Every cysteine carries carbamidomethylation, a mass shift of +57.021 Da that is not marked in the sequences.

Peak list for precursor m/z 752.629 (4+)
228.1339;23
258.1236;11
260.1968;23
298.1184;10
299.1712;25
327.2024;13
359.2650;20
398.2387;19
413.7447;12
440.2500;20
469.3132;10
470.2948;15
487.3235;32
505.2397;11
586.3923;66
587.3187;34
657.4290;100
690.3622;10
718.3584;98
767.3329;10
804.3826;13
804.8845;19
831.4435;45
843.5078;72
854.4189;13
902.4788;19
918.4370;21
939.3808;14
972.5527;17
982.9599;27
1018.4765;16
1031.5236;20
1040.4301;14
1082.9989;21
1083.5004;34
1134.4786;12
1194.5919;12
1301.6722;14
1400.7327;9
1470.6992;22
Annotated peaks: 260.20 y2 | 359.27 y3 | 487.32 y4 | 586.39 y5 | 657.43 y6 | 843.51 y7 | 972.55 y8 | 1301.67 y11 | 1400.73 y12 | 718.36 b6 | 831.44 b7 | 902.48 b8 | 1031.52 b9 | 1194.59 b10 | 1470.70 b12 | 804.38 b13++ | 918.44 b15++ | 982.96 b16++ | 1018.48 b17++ | 1083.00 b18++ | 469.31 y4-H2O | 470.29 y4-NH3 | 413.74 y7-NH3++ | 228.13 internal VQ | 258.12 internal WA | 299.17 internal AVQ | 327.20 internal VQV | 398.24 internal AVQV | 804.88 b13++ M+1 | 1083.50 b18++ M+1
Best candidate: KDVDFLIAEYFEHVEEAEWAVQVLK
Assignment confidence: strong
Monoisotopic mass: 3006.5015 Da
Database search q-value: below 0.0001
Measured neutral mass: 3006.487 Da
Stretches of unproven order: K1-L6, F11-E12, L24-K25

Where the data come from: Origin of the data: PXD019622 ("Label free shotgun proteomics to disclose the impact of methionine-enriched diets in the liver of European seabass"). Sample organism: Dicentrarchus labrax. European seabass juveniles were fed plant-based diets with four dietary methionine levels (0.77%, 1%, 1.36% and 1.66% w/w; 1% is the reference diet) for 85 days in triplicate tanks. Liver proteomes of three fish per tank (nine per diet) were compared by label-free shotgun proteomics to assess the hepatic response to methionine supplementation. Sample conditions: material: liver; time: 85 days of feeding. The sample was digested using trypsin. Which instrument? Q Exactive.